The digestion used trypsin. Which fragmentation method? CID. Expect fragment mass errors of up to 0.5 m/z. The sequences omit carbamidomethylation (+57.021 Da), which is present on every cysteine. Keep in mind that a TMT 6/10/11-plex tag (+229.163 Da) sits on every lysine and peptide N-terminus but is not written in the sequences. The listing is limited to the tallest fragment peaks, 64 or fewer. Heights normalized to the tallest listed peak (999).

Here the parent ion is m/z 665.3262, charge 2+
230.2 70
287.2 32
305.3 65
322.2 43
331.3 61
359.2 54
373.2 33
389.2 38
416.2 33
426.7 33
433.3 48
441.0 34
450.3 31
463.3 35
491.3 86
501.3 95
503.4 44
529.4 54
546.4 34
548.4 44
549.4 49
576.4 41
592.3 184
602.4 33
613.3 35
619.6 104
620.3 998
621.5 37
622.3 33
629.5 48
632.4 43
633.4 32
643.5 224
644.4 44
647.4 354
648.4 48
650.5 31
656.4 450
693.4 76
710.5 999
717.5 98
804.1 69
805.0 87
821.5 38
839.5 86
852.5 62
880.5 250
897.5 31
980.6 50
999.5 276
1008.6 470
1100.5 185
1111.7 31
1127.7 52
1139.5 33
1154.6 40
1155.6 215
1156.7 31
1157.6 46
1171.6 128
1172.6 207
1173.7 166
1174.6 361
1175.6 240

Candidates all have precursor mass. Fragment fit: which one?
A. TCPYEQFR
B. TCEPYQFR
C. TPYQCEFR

Answer B: TCEPYQFR. Number of matched b and y ions: 9 for A, 13 for B and 5 for C.

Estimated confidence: confident
Fragment ions:
305.3 y2-NH3
322.2 y2
331.3 b1
433.3 y3-NH3
450.3 y3
463.3 a2
491.3 b2
592.3 a3
602.4 b3-H2O
613.3 y4
620.3 b3
621.5 b3 isotope
656.4 parent-H2O 2+
693.4 y5-NH3
710.5 y5
717.5 b4
821.5 y6-H2O
839.5 y6
852.5 a5
880.5 b5
980.6 a6
999.5 y7
1008.6 b6
1127.7 a7
1155.6 b7
1156.7 b7 isotope